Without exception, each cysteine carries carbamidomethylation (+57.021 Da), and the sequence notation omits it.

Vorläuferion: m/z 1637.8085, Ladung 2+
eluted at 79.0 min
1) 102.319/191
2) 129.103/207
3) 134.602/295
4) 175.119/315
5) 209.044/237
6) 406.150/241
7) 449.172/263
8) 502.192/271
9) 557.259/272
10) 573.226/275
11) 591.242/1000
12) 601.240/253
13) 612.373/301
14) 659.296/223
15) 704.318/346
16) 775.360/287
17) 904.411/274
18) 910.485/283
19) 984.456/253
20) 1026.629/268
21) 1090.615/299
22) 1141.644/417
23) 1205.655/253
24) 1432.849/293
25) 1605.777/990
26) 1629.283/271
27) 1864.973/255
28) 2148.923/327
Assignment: AAFDDAIAELDTLSEESYKDSTLIM[+15.9949]QLLR, probability 90%
Modified residues: oxidation on M25; Chemical formula: C142H228N34O52S; Calculated monoisotopic mass: 3273.5963 Da; Mass error: +1.9 ppm; Intensity explained: 45%; Bonds covered: 7 of 28; Protein: 14-3-3 protein epsilon (YWHAE, P62258); Residues: 197-225; Organism: Homo sapiens
What each peak is:
175.12 y1
502.19 b5-H2O
573.23 b6-H2O
591.24 b6
704.32 b7
775.36 b8
904.41 b9
1026.63 y9-CH4SO
1090.62 y9
1205.66 y10
1629.28 precursor-NH3^2+
1864.97 y16-CH4SO

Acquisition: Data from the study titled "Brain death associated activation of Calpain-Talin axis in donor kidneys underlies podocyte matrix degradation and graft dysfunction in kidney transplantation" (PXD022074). Species of origin: Homo sapiens. Experimental condition: run type: fraction series; material: kidney cortex biopsy, pooled; fraction: gel slice 17. Cleavage enzyme: trypsin. Source instrument: Q Exactive HF.